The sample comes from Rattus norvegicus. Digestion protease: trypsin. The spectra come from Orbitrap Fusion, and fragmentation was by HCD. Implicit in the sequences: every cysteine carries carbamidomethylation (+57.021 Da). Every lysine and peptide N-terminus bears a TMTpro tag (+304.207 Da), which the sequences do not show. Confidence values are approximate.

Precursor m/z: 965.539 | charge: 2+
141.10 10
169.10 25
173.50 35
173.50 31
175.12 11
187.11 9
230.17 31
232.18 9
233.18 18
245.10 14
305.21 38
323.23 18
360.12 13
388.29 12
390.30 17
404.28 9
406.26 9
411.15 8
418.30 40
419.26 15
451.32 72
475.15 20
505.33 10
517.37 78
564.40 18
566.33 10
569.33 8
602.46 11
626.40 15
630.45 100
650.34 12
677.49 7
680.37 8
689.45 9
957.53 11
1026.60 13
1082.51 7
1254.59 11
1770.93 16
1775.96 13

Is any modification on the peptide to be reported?
Modifications to report: none.

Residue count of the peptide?
Residues: 11.

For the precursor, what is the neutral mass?
1929.063 Da, the result of (m/z minus 1.00728) times 2.

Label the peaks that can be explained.
y1 at 451.32, y2 at 564.40, y3 at 677.49, b1 at 419.26, b2 at 566.33, b3 at 680.37, whole tag at 305.21

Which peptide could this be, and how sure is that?
NFNGLCENLLK (confidence 99%)

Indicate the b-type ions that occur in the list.
b1, b2 and b3.

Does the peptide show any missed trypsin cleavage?
None.